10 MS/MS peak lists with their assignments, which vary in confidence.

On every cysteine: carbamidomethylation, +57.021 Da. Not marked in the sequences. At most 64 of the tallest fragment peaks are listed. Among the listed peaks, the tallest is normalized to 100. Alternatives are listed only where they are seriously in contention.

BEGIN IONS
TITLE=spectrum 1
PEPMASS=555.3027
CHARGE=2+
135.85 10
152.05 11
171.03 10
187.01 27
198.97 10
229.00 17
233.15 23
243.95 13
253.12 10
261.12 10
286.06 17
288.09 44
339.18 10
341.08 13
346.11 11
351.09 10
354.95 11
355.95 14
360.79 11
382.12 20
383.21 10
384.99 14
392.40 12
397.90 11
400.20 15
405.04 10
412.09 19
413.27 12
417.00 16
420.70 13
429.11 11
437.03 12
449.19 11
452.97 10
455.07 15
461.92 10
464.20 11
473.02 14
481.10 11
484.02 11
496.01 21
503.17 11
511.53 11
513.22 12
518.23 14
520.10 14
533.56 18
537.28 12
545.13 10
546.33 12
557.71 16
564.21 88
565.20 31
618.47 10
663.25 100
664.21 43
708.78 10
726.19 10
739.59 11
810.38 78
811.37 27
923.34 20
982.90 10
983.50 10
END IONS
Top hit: ADLFVFELR
Confidence in the match: secure, 99%
Calculated monoisotopic mass: 1108.5917 Da
Protein match: Pheophorbide a oxygenase (Tery_4346, Q10WN6)
Residues: 340-348
Precursor neutral mass: 1108.591 Da
Order not shown by the fragments: A1-D2, L8-R9
Ions assigned: 663.25 [y5], 564.21 [y4], 810.38 [y6], 288.09 [y2], 664.21 [y5 M+1], 565.20 [y4 M+1], 811.37 [y6 M+1], 187.01 [b2], 923.34 [y7], 417.00 [y3], 429.11 [b4-H2O]

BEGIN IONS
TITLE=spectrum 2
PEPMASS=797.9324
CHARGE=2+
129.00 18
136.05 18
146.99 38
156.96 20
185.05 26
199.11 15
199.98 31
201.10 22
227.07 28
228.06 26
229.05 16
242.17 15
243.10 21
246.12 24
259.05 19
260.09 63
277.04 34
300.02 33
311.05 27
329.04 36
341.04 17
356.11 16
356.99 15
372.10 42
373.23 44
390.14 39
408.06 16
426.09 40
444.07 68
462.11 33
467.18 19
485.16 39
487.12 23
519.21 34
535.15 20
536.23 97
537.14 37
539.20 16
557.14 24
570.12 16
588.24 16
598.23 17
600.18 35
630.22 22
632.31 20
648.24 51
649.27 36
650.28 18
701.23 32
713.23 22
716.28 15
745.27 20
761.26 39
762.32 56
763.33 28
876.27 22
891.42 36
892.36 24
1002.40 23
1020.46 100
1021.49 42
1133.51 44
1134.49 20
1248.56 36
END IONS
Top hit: SGTTDIEELIYILK
Confidence in the match: secure, 99%
Calculated monoisotopic mass: 1593.8502 Da
Protein match: AMP-dependent synthetase and ligase (Tery_1829, Q114I9)
Residues: 126-139
Precursor neutral mass: 1593.850 Da
Order not shown by the fragments: S1-T3
Ions assigned: 1020.46 [y8], 536.23 [y4], 444.07 [b5-H2O], 260.09 [y2], 762.32 [y6], 373.23 [y3], 1133.51 [y9], 1021.49 [y8 M+1], 146.99 [y1], 537.14 [y4 M+1], 891.42 [y7], 1248.56 [y10], 329.04 [b4-H2O], 462.11 [b5], 763.33 [y6 M+1], 892.36 [y7 M+1], 246.12 [b3], 557.14 [b6-H2O], 243.10 [y2-NH3], 745.27 [y6-NH3 or y13-H2O++], 632.31 [y5-NH3], 1134.49 [y9 M+1], 129.00 [y1-H2O], 136.05 [immonium Y], 356.11 [y3-NH3]

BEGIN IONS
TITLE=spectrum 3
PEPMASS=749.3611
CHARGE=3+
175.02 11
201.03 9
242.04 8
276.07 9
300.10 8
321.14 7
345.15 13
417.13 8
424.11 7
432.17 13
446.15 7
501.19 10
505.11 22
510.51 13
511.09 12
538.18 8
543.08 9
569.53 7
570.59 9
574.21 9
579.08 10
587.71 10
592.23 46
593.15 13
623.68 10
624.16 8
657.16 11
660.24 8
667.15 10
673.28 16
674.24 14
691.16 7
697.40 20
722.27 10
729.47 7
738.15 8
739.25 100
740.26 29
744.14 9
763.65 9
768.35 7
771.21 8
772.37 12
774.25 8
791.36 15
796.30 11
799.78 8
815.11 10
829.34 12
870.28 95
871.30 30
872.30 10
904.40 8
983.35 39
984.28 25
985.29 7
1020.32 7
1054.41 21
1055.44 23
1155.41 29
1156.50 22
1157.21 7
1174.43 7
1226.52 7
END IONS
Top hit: VGFQSTATNNATALMFSCLGR
Confidence in the match: secure, 99%
Calculated monoisotopic mass: 2245.0620 Da
Protein match: FIST C-domain domain-containing protein (Tery_3390, Q10Z33)
Residues: 339-359
Precursor neutral mass: 2245.061 Da
Order not shown by the fragments: V1-Q4, S5-A7, T8-N10, L19-G20
Ions assigned: 739.25 [y6], 870.28 [y7], 592.23 [y5], 983.35 [y8], 1155.41 [y10], 740.26 [y6 M+1], 984.28 [y8 M+1], 1156.50 [y10 M+1], 505.11 [y4], 1054.41 [y9], 673.28 [b7-H2O], 593.15 [y5 M+1], 345.15 [y3], 510.51 [b10++], 432.17 [b4], 175.02 [y1], 587.71 [b12-H2O++], 501.19 [b5-H2O], 722.27 [y6-NH3], 574.21 [y5-H2O], 276.07 [a3], 774.25 [b8-H2O], 1174.43 [b12-H2O], 691.16 [b7], 1020.32 [b10], 1226.52 [y11]

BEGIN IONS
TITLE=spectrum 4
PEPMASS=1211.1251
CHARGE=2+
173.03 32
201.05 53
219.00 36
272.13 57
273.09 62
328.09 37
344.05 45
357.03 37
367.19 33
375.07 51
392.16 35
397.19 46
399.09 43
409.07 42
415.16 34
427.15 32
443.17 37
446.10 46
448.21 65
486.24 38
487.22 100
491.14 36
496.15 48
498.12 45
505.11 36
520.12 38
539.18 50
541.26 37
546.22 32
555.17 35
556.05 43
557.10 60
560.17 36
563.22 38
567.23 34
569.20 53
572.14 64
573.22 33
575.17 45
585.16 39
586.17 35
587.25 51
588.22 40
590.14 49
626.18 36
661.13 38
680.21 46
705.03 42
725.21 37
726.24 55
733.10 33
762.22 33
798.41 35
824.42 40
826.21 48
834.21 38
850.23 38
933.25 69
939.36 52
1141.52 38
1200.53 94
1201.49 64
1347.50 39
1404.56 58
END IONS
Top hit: SIAVGM(+15.99)VETLGFPAVVEAADAMVK
Confidence in the match: probable, 90%
Calculated monoisotopic mass: 2420.2331 Da
Protein match: Carboxysome shell protein CcmK (ccmK, Q10XY1)
Residues: 2-25
Precursor neutral mass: 2420.236 Da
Order not shown by the fragments: S1-I2, V4-M6, V7-L10, P13-V15, E17-A19, A21-K24
Ions assigned: 1200.53 [y12], 933.25 [y9], 448.21 [y4], 1201.49 [y12 M+1], 1404.56 [y14], 272.13 [b3], 201.05 [b2], 575.17 [b6], 1347.50 [y13], 834.21 [y8], 563.22 [y5], 173.03 [a2]

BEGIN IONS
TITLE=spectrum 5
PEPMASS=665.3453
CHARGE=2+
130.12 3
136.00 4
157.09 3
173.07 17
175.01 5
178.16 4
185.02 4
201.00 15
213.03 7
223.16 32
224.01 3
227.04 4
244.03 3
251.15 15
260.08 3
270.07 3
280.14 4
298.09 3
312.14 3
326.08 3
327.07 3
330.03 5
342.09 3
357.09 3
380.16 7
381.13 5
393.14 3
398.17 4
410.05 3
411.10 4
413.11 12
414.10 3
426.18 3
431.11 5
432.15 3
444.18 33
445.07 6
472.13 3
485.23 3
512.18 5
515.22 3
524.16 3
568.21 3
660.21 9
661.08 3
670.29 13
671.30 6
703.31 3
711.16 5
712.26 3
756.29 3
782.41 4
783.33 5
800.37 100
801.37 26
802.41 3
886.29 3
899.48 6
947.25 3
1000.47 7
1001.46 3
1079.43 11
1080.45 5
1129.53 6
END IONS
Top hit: HIFFDPEPSIK
Confidence in the match: secure, 99%
Calculated monoisotopic mass: 1328.6765 Da
Protein match: Sulfotransferase (Tery_3131, Q10ZR3)
Residues: 37-47
Precursor neutral mass: 1328.676 Da
Order not shown by the fragments: H1-I2, P6-E7, P8-S9, I10-K11
Ions assigned: 444.18 [y4], 223.16 [a2], 251.15 [b2], 670.29 [y6], 1079.43 [y9], 660.21 [b5], 380.16 [b3-H2O], 445.07 [y4 M+1], 671.30 [y6 M+1], 1080.45 [y9 M+1], 398.17 [b3], 886.29 [b7], 260.08 [y2], 393.14 [y7++], 661.08 [b5 M+1], 426.18 [y4-H2O]

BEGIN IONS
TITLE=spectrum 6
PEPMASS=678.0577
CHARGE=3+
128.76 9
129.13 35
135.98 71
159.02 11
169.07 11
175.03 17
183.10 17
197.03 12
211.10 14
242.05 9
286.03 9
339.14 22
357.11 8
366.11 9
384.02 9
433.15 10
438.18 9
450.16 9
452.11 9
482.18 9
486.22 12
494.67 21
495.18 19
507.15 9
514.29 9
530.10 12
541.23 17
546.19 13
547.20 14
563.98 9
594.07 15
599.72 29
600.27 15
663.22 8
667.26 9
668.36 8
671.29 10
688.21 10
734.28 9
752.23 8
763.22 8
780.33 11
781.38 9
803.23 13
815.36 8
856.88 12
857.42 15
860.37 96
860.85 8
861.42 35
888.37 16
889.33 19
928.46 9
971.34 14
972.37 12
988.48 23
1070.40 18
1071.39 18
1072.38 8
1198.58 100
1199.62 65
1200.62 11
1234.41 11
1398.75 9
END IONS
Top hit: GVYGGSLSIPIKPTGALVFR
Confidence in the match: probable, 90%
Calculated monoisotopic mass: 2031.1517 Da
Protein match: DUF6603 domain-containing protein (Tery_1092, Q116W6)
Residues: 98-117
Precursor neutral mass: 2031.151 Da
Order not shown by the fragments: G1-Y3, G4-L7, P10-I11, T14-L17, V18-F19
Ions assigned: 1198.58 [y11], 860.37 [y8], 135.98 [immonium Y], 1199.62 [y11 M+1], 129.13 [a2], 599.72 [y11++], 988.48 [y9], 494.67 [y9++], 175.03 [y1], 857.42 [y17++], 211.10 [y3++], 1398.75 [y13], 438.18 [y12+++], 763.22 [y7]

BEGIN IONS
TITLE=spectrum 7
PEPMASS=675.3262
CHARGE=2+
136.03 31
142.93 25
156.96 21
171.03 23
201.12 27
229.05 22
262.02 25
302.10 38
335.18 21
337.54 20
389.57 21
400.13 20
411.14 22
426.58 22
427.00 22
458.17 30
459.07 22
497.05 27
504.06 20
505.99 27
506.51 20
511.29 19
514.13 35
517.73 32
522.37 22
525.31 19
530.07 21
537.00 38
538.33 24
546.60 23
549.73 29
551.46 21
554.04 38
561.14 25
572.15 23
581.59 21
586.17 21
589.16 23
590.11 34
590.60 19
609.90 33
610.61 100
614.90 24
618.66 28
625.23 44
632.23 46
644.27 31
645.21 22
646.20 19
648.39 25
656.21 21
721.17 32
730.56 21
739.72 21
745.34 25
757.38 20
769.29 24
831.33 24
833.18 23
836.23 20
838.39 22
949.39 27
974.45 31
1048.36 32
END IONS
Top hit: FNNDNIDQTLR
Confidence in the match: favoured, 80%
Next best: VAMVIDCPSTEK, outside chance, 5%
Another sequence also explains some of the peaks.
Precursor neutral mass: 1348.638 Da
Ions assigned (first sequence): 632.23 [y5], 974.45 [y8], 745.34 [y6], 262.02 [b2], 833.18 [b7]

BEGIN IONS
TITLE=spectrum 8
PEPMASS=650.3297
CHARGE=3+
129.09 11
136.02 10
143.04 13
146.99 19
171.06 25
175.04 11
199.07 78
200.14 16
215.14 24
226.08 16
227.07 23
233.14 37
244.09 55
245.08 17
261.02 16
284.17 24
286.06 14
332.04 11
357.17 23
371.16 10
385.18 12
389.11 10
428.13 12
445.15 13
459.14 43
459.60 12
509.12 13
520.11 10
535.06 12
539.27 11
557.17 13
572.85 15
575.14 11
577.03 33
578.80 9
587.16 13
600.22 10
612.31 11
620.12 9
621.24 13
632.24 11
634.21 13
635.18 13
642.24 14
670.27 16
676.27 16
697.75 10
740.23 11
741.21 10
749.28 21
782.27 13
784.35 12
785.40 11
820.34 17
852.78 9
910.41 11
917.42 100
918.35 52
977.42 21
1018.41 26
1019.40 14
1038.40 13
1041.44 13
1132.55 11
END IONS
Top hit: LIEDSEDTDFGKEILPK
Confidence in the match: secure, 99%
Calculated monoisotopic mass: 1947.9677 Da
Protein match: Glucose-1-phosphate adenylyltransferase (Tery_4395, Q10WJ1)
Residues: 223-239
Precursor neutral mass: 1947.967 Da
Order not shown by the fragments: E3-E6, D7-D9, G11-K12, E13-I14
Ions assigned: 199.07 [a2], 244.09 [y2], 1018.41 [b9], 227.07 [b2], 357.17 [y3], 146.99 [y1], 676.27 [b12++], 226.08 [y2-H2O], 1019.40 [b9 M+1], 784.35 [y7], 632.24 [y11++], 740.23 [b13++ or y13++]

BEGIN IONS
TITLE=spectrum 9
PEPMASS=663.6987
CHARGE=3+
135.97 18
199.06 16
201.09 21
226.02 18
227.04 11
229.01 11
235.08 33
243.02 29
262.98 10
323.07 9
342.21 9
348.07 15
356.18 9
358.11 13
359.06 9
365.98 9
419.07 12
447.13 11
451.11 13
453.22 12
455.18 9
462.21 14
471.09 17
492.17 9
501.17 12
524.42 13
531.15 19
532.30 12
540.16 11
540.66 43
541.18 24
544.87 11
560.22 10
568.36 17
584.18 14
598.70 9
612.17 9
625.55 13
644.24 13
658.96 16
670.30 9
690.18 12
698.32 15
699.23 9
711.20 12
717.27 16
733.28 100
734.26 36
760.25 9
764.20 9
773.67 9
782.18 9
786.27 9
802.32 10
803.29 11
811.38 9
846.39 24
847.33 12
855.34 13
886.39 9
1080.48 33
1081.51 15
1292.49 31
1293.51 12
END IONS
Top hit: IDIELIPDPHLPGYQIR
Confidence in the match: secure, 99%
Calculated monoisotopic mass: 1988.0731 Da
Protein match: Cyclic pyranopterin monophosphate synthase (moaC, Q111C2)
Residues: 92-108
Precursor neutral mass: 1988.074 Da
Order not shown by the fragments: I1-D2, P12-R17
Ions assigned: 733.28 [y6], 540.66 [y9++], 734.26 [y6 M+1], 1080.48 [y9], 1292.49 [y11], 846.39 [y7], 201.09 [a2], 135.97 [immonium Y], 471.09 [b4], 1081.51 [y9 M+1], 584.18 [b5], 1293.51 [y11 M+1], 847.33 [y7 M+1], 229.01 [b2], 598.70 [y10++], 342.21 [b3], 455.18 [b8++], 492.17 [y8++]

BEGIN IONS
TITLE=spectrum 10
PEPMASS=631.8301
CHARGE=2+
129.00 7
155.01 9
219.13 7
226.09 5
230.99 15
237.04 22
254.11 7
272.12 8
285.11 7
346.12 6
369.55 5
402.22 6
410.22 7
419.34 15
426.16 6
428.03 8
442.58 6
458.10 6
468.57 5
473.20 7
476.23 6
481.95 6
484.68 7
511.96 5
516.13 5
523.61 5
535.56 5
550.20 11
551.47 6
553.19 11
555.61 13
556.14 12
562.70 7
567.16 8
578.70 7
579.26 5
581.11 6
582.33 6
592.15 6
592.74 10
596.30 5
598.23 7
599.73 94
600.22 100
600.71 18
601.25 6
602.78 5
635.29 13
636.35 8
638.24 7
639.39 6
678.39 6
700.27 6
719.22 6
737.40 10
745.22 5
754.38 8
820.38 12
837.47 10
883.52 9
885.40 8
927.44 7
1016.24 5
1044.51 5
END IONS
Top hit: VMM(+15.99)MVGGLRPR
Confidence in the match: uncertain, 60%
Next best: VMMM(+15.99)VGGLRPR, outside chance, 30%
These differ only in where the modification sits.
Protein match: Nitrogenase protein alpha chain (nifD, O84929)
Residues: 353-363
Precursor neutral mass: 1261.646 Da
Ions assigned (first sequence): 230.99 [b2], 737.40 [y7-NH3], 428.03 [y3], 272.12 [y2], 754.38 [y7], 885.40 [y8], 254.11 [y2-H2O], 638.24 [y6-NH3], 410.22 [y3-H2O], 598.23 [y5], 582.33 [y10++]

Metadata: Sample: Trichodesmium erythraeum IMS101. Sample details: strain: IMS101. Digestion protease: trypsin. Spectra from Orbitrap Fusion. Fragment m/z values are accurate only to about 0.5.